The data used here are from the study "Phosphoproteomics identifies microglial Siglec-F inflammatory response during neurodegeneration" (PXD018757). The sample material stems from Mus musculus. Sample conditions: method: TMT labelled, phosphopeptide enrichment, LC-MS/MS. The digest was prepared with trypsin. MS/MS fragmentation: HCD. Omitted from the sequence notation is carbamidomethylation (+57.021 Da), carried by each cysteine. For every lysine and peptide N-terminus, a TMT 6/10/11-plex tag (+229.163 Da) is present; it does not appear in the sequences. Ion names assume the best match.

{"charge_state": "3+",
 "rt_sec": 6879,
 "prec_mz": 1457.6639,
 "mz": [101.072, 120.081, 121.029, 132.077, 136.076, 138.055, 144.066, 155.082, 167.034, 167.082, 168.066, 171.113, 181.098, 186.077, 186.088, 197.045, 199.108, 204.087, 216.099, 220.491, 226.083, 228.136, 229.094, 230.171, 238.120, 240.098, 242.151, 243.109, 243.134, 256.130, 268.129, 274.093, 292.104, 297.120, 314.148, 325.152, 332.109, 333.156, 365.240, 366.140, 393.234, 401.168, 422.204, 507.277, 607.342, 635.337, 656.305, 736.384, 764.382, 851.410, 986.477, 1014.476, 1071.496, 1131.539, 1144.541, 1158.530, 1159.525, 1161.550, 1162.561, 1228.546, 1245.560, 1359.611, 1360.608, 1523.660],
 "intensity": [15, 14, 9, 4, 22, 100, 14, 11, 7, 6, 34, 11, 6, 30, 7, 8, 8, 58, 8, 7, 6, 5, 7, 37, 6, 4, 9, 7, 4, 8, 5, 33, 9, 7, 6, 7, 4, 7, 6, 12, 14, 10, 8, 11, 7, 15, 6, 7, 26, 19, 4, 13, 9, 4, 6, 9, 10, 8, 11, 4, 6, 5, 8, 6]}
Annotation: 1161.550 -> y11, 393.234 -> b1, 507.277 -> b2, 635.337 -> b3, 764.382 -> b4, 851.410 -> b5, 1014.476 -> b6, 1071.496 -> b7, 1158.530 -> b8, 1245.560 -> b9, 1359.611 -> b11, 242.151 -> y2-H2O, 243.134 -> y2-NH3, 1228.546 -> b9-NH3, 365.240 -> a1, 607.342 -> a3, 736.384 -> a4, 986.477 -> a6, 238.120 -> int. GPT-H2O, 256.130 -> int. GPT, 314.148 -> int. QAN, 332.109 -> int. SDE, 333.156 -> int. FGQ, 401.168 -> int. PTSD, 101.072 -> immonium Q, 120.081 -> immonium F, 136.076 -> immonium Y, 230.171 -> cleaved tag, 1159.525 -> b8 M+1, 1162.561 -> y11 M+1, 1360.608 -> b11 M+1
Peptide candidates:
1) YNQESYGSSGGYSQQANLGPTSDEFGQQPSGPTSFNNQI [0.90]
Modified residues: only the fixed ones; Formula: C184[13C]4H273N50[15N]O70; Calculated monoisotopic mass: 4369.9475 Da; Precursor error: +5.1 ppm; Share of listed intensity explained: 42%; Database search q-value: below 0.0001; Measured neutral mass: 4369.970 Da